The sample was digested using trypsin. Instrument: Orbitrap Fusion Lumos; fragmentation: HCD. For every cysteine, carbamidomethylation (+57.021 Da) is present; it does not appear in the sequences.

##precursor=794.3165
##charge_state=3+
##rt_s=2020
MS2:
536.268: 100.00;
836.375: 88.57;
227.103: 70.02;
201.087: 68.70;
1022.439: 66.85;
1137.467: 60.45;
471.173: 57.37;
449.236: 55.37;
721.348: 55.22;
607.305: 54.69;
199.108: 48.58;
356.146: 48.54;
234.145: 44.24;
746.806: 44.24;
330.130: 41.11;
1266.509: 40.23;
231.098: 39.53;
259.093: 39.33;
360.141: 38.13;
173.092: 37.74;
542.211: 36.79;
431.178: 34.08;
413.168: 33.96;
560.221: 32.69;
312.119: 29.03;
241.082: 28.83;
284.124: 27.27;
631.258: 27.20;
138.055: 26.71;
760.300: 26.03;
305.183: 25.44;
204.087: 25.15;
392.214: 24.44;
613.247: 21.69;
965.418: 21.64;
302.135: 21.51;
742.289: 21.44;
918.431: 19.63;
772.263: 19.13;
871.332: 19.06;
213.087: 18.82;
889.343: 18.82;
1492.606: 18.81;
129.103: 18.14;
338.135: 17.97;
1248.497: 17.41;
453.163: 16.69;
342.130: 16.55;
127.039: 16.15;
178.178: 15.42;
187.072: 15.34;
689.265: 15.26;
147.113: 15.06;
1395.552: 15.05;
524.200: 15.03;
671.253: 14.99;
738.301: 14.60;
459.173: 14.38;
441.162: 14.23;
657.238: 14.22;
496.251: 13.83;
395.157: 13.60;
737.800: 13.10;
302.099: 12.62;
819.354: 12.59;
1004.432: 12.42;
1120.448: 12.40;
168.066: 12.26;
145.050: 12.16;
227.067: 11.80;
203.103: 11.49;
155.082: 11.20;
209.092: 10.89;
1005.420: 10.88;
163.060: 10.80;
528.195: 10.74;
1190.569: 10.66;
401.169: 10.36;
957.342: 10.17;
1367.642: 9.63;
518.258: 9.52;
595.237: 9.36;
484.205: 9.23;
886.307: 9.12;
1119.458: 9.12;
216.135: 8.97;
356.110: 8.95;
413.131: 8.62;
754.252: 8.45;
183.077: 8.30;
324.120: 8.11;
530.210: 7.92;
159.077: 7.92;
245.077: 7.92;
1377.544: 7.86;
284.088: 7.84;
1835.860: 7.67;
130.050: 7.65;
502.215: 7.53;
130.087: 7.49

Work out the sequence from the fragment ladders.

Charge 3+ and m/z 794.3165 put the neutral mass of the precursor at 2379.928 Da.

From a start of water plus a proton (19.018), the y ions read from the C-terminal end:
y1 147.113: +128.095 = K
y2 234.145: +87.032 = S
y3 305.183: +71.038 = A
y4 392.214: +87.031 = S
y5 449.236: +57.022 = G
y6 536.268: +87.032 = S
y7 607.305: +71.037 = A
y8 721.348: +114.043 = N
y9 836.375: +115.027 = D
y10 965.418: +129.043 = E
y11 1022.439: +57.021 = G
y12 1137.467: +115.028 = D
y13 1266.509: +129.042 = E
y14 1395.552: +129.043 = E
y15 1492.606: +97.054 = P
From the last y ion up to MH+: 888.33 = a gap that this step does not resolve

The b series goes from the N-terminus, and its starting value is a proton (1.007):
b2 201.087: +200.080 = a gap (could be A + E, in either order)
b3 302.135: +101.048 = T
b4 431.178: +129.043 = E
b5 560.221: +129.043 = E
b6 631.258: +71.037 = A
b7 760.300: +129.042 = E
b8 889.343: +129.043 = E

What the steps support is [200.080]TEEAEEPEEDGEDNASGSASK; they leave the rest open.

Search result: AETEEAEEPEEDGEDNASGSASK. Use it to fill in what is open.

The gap of 200.080 is AE, calculated 200.080.
Total: 2379.931 Da calculated, 2379.928 Da from the precursor.

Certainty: 90%
Ion assignments: 147.113 -> y1+ | 234.145 -> y2+ | 305.183 -> y3+ | 392.214 -> y4+ | 449.236 -> y5+ | 536.268 -> y6+ | 607.305 -> y7+ | 721.348 -> y8+ | 836.375 -> y9+ | 965.418 -> y10+ | 1022.439 -> y11+ | 1137.467 -> y12+ | 1266.509 -> y13+ | 1395.552 -> y14+ | 1492.606 -> y15+ | 746.806 -> y15++ | 201.087 -> b2+ | 302.135 -> b3+ | 431.178 -> b4+ | 560.221 -> b5+ | 631.258 -> b6+ | 760.300 -> b7+ | 889.343 -> b8+ | 129.103 -> y1-H2O+ | 130.087 -> y1-NH3+ | 216.135 -> y2-H2O+ | 518.258 -> y6-H2O+ | 819.354 -> y9-NH3+ | 1004.432 -> y11-H2O+ | 1005.420 -> y11-NH3+ | 1119.458 -> y12-H2O+ | 1120.448 -> y12-NH3+ | 1248.497 -> y13-H2O+ | 1377.544 -> y14-H2O+ | 737.800 -> y15-H2O++ | 183.077 -> b2-H2O+ | 284.124 -> b3-H2O+ | 413.168 -> b4-H2O+ | 542.211 -> b5-H2O+ | 613.247 -> b6-H2O+ | 742.289 -> b7-H2O+ | 871.332 -> b8-H2O+ | 173.092 -> a2+ | 159.077 -> AS internal | 187.072 -> GE internal | 199.108 -> EP-CO internal | 203.103 -> ET-CO internal | 209.092 -> EP-H2O internal | 213.087 -> ET-H2O internal | 227.067 -> ED-H2O internal | 227.103 -> EP internal | 231.098 -> ET internal | 241.082 -> EE-H2O internal | 245.077 -> ED internal | 259.093 -> EE internal | 284.088 -> EDG-H2O internal | 302.099 -> EDG internal | 312.119 -> EEA-H2O internal | 330.130 -> EEA internal | 338.135 -> EEP-H2O internal | 342.130 -> ETE-H2O internal | 356.146 -> EEP internal | 360.141 -> ETE internal | 459.173 -> EEAE internal | 471.173 -> PEED internal | 528.195 -> PEEDG internal | 657.238 -> PEEDGE internal | 738.301 -> y15-H2O++ iso1